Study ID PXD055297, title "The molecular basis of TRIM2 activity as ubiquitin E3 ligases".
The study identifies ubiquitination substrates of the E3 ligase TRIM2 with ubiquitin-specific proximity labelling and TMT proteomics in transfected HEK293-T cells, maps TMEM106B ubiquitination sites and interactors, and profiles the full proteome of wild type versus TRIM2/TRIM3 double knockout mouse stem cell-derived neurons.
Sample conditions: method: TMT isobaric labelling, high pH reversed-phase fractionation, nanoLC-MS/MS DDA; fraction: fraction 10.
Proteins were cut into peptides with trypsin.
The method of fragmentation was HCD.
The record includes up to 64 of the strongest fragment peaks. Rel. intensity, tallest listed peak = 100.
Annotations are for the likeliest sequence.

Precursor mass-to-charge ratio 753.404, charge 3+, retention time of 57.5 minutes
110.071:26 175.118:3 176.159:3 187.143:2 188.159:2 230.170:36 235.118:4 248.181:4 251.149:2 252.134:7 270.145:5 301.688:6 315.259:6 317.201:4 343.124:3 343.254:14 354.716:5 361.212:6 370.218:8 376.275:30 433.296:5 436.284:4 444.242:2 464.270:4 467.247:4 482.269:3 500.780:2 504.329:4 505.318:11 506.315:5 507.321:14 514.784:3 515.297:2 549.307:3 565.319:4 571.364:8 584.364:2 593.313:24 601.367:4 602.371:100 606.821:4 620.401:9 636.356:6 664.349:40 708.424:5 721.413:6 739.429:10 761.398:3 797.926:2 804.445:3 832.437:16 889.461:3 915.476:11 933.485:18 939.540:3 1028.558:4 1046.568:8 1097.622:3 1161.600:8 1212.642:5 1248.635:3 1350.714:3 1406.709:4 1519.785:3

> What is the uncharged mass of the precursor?
2257.190 Da, found by subtracting 1.00728 from the m/z and multiplying the difference by 3.

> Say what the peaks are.
110.07 (immonium H), 230.17 (cleaved tag), 235.12 (internal HP), 251.15 (internal LH), 252.13 (internal PAT-H2O), 270.15 (internal PAT), 301.69 (y3(2+)), 317.20 (b1), 361.21 (y4-H2O(2+)), 370.22 (y4(2+)), 376.28 (y1), 464.27 (b2), 505.32 (y2), 549.31 (y8(2+)), 565.32 (a3), 584.36 (y3-H2O), 593.31 (b3), 602.37 (y3), 606.82 (y9(2+)), 636.36 (a4), 664.35 (b4), 721.41 (y4-H2O), 739.43 (y4), 761.40 (b5), 797.93 (y13(2+)), 804.45 (a6), 832.44 (b6), 889.46 (y15-NH3(2+)), 915.48 (b7-H2O), 933.49 (b7), 939.54 (y6), 1028.56 (b8-H2O), 1046.57 (b8), 1097.62 (y8), 1161.60 (b9), 1212.64 (y9), 1248.64 (b10), 1406.71 (b12), 1519.79 (b13)

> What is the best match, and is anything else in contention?
(+229.16)-SFEAPATIN(+0.98)SASLHPEK(+229.16) (secure, 99%)

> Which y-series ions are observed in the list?
y1, y2, y3, y4, y6, y8, y9 and y13.

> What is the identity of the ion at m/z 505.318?
Identity of m/z 505.318: y2 - the last 2 residues (EK), charge 1+.

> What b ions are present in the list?
b1, b2, b3, b4, b5, b6, b7, b8, b9, b10, b12 and b13.

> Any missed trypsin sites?
The peptide contains none.